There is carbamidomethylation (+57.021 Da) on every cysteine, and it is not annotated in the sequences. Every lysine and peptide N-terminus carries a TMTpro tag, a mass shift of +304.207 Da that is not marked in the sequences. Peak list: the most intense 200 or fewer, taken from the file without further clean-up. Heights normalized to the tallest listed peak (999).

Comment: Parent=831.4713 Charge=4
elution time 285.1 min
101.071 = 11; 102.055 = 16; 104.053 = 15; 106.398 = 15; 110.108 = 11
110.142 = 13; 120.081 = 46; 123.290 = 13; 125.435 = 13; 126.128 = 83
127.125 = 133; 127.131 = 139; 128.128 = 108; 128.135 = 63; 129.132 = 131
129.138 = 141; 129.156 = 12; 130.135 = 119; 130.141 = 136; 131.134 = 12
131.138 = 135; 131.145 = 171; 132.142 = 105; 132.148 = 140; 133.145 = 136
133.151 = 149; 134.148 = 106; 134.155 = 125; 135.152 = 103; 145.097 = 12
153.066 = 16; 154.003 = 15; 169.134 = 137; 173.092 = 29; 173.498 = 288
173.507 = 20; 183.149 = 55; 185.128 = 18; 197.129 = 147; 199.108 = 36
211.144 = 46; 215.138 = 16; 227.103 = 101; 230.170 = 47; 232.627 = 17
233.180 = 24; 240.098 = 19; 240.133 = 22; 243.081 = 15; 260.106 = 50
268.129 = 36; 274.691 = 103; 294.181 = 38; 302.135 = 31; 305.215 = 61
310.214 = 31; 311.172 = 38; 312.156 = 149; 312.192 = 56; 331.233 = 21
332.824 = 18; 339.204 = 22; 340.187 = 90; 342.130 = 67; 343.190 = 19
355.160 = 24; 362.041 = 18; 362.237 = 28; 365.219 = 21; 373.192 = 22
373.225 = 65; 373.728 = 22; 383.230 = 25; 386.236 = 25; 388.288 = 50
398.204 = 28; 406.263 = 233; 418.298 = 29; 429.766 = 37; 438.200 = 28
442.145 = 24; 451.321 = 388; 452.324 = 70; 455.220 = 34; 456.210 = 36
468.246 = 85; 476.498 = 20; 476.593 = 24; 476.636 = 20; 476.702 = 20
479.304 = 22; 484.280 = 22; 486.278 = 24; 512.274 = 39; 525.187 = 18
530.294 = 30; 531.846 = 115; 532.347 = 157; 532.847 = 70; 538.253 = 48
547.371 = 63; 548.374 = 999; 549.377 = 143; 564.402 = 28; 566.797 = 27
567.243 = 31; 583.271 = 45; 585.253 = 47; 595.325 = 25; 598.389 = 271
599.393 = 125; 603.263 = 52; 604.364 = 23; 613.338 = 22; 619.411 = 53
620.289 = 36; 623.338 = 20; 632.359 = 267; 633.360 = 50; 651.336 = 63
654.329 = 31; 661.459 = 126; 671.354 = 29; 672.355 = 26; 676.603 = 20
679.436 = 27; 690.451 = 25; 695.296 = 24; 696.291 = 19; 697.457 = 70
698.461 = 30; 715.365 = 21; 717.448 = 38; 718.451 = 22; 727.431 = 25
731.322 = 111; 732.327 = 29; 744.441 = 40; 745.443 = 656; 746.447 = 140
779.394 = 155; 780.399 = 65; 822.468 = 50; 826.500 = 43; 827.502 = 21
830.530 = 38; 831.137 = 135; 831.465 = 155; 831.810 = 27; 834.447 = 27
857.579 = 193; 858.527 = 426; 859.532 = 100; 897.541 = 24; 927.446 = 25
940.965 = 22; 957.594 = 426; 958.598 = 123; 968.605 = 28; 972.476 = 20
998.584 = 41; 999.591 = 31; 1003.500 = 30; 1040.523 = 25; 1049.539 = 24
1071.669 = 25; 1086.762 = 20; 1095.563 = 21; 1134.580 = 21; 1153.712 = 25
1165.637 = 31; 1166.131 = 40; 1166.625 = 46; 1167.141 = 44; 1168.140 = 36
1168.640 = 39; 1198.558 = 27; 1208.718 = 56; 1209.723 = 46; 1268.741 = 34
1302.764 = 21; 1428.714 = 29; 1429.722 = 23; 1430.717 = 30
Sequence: TPELIVPVDPELQPSTSTEQPVIPK
How sure: 90%
Next best: -
Formula: C138[13C]14H250N30[15N]4O47
Monoisotopic mass: 3321.8569 Da
Intensity explained: 63%
Backbone bonds with an ion: 12 of 24
Protein match: Mediator of DNA damage checkpoint protein 1 (Mdc1, Q5PSV9)
Protein positions: 1056-1080
Precursor neutral mass: 3321.856 Da
Fragment ions: {"451.321": "y1 +K", "548.374": "y2 +P", "274.691": "y2++", "661.459": "y3 +I", "331.233": "y3++", "857.579": "y5 +PV", "1302.764": "y9", "406.263": "b1 +T", "632.359": "b3 +PE", "745.443": "b4 +L", "858.527": "b5 +I", "957.594": "b6 +V", "1153.712": "b8 +PV", "1268.741": "b9 +D", "968.605": "y6-NH3", "727.431": "b4-H2O", "604.364": "a3", "717.448": "a4", "830.530": "a5", "169.134": "VP-CO internal", "183.149": "IP-CO internal", "197.129": "VP internal", "199.108": "PE-CO internal", "211.144": "IP internal", "227.103": "PE internal", "310.214": "IVP internal", "312.156": "PVD internal", "339.204": "LQP internal", "340.187": "PEL internal", "342.130": "DPE internal", "355.160": "EQP internal", "456.210": "TEQP internal", "468.246": "PELQ internal", "538.253": "PVDPE internal", "603.263": "PSTSTE internal", "651.336": "PVDPEL internal", "101.071": "Imm-Q", "102.055": "Imm-E", "305.215": "cleaved tag", "126.128": "tag reporter", "127.125": "tag reporter", "127.131": "tag reporter", "128.128": "tag reporter", "128.135": "tag reporter", "129.132": "tag reporter", "129.138": "tag reporter", "130.135": "tag reporter", "130.141": "tag reporter", "131.134": "tag reporter", "131.138": "tag reporter", "131.145": "tag reporter", "132.142": "tag reporter", "132.148": "tag reporter", "133.145": "tag reporter", "133.151": "tag reporter", "134.148": "tag reporter", "134.155": "tag reporter", "135.152": "tag reporter", "452.324": "y1 13C", "549.377": "y2 13C", "633.360": "b3 13C", "718.451": "a4 13C", "746.447": "b4 13C", "859.532": "b5 13C", "958.598": "b6 13C"}

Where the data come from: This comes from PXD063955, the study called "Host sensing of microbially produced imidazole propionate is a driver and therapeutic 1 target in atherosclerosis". This one is from Mus musculus. Proteolysis: trypsin. These are HCD spectra acquired on Orbitrap Fusion.